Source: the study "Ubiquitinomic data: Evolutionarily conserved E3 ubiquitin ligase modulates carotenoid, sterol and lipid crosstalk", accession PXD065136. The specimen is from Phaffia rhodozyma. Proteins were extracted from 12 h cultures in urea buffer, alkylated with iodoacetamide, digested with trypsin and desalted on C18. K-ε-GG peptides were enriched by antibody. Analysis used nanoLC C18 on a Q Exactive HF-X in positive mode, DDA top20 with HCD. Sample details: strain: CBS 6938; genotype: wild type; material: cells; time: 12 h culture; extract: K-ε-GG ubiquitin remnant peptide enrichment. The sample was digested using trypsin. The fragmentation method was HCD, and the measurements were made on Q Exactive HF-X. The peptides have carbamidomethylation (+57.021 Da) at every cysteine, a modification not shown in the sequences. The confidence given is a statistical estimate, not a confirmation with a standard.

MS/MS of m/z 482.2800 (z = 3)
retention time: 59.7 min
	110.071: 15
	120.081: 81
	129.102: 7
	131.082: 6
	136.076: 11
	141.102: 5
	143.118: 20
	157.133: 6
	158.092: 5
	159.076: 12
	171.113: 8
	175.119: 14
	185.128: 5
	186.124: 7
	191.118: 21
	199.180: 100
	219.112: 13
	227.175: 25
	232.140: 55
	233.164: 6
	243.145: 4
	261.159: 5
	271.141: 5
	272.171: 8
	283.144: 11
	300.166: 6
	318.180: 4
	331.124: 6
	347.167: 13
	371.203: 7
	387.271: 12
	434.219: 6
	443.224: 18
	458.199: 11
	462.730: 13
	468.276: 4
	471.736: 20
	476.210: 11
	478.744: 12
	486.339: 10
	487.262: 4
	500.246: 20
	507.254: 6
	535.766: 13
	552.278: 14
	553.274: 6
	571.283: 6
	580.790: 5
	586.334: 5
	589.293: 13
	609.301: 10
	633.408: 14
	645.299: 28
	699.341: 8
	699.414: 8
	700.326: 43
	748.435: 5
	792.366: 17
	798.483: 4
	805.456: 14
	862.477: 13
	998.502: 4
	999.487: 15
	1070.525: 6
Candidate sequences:
1) LAEPVHVLVGTPGR, 90%
PTMs: none
Formula: C65H109N19O18
Measured neutral mass: 1443.818 Da
Fragment assignments: 110.071 = imm H, 157.133 = a2, 158.092 = y1-NH3, 175.119 = y1, 185.128 = b2, 232.140 = y2, 468.276 = y9++, 487.262 = y5, 586.334 = y6, 699.414 = y7, 798.483 = y8
Probably co-isolated: TGGDFVLVR/2 at m/z 482.27, with 159.076 = b2, 331.124 = b4, 387.271 = y3, 486.339 = y4, 633.408 = y5, 748.435 = y6, 805.456 = y7, 862.477 = y8